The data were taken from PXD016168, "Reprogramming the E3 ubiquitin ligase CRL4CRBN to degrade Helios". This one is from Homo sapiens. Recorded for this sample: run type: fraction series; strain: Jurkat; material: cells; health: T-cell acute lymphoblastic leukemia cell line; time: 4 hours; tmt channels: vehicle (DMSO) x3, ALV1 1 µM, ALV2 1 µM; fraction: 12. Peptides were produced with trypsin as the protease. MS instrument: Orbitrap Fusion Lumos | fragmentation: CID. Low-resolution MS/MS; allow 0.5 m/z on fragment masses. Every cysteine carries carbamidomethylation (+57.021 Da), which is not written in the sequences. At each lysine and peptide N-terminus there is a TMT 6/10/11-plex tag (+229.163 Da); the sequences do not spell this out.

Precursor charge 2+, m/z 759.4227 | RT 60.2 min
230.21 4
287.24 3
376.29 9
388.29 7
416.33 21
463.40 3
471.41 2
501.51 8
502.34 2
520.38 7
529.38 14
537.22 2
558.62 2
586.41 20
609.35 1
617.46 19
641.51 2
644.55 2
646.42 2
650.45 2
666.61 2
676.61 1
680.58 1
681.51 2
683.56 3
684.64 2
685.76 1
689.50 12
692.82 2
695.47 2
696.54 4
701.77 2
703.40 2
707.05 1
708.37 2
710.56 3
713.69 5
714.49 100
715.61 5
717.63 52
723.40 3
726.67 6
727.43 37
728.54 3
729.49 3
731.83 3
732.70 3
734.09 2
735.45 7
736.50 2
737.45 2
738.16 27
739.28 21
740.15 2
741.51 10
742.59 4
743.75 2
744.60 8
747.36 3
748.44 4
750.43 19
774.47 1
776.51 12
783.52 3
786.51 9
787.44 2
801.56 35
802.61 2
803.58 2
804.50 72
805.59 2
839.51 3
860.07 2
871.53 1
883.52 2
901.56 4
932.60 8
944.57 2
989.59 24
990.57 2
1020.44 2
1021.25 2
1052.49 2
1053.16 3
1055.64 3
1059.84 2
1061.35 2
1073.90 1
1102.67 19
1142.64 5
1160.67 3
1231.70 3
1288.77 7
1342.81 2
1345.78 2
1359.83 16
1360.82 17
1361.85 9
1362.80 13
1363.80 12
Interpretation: GELGMSPPGSK, probability 0.99
Modified residues: only the fixed ones
Molecular formula: C60[13C]8H114N14[15N]2O20S
Matched intensity: 62%
Order taken from the database: none
Peaks accounted for: y1+ at 376.29, y2+ at 463.40, y3+ at 520.38, y4+ at 617.46, y5+ at 714.49, y6+ at 801.56, y7+ at 932.60, y8+ at 989.59, y9+ at 1102.67, y10+ at 1231.70, b1+ at 287.24, b2+ at 416.33, b3+ at 529.38, b4+ at 586.41, b5+ at 717.63, b6+ at 804.50, b7+ at 901.56, b9+ at 1055.64, b10+ at 1142.64, y5-H2O+ at 696.54, y6-H2O+ at 783.52, b6-H2O+ at 786.51, a2+ at 388.29, a3+ at 501.51, a5+ at 689.50, a6+ at 776.51, precursor-H2O++ at 750.43, y5+ M+1 at 715.61, b6-H2O+ M+1 at 787.44, y6+ M+1 at 802.61, b6+ M+1 at 805.59, y8+ M+1 at 990.57